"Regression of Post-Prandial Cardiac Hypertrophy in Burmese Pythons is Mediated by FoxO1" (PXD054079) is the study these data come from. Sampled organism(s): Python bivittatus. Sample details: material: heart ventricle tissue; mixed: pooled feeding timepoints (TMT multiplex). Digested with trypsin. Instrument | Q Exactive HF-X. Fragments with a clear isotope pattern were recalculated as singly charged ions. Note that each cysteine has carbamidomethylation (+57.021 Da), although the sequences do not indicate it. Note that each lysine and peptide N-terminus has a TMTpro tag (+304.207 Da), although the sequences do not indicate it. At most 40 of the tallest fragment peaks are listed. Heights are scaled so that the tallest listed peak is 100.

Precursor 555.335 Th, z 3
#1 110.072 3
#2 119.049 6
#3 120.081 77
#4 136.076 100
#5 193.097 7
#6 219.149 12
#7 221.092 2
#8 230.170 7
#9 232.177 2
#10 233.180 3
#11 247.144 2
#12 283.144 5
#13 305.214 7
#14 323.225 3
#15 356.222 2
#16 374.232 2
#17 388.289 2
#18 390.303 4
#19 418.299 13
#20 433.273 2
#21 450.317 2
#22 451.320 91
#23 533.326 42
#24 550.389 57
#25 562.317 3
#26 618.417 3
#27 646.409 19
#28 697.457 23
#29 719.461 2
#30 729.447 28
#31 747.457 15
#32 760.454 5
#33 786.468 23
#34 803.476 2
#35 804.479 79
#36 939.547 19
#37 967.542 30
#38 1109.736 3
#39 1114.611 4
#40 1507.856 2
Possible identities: {"IDLTGYFVK": "secure, 99%"}
Monoisotopic mass: 1662.9842 Da | Intensity explained: 93% | Protein match: 2',3'-cyclic-nucleotide 3'-phosphodiesterase (CNP, A0A9F2PNB9) | Residues: 236-244 | Observed mass: 1662.983 Da | Order not shown by the fragments: none
Ion assignments: 451.320 y(1); 550.389 y(2); 697.457 y(3); 418.299 b(1); 533.326 b(2); 646.409 b(3); 747.457 b(4); 804.479 b(5); 967.542 b(6); 1114.611 b(7); 729.447 b(4)-H2O; 786.468 b(5)-H2O; 390.303 a(1); 618.417 a(3); 719.461 a(4); 939.547 a(6); 193.097 int GY-CO; 219.149 int FV-CO; 221.092 int GY; 247.144 int FV; 120.081 imm F; 136.076 imm Y; 305.214 cleaved tag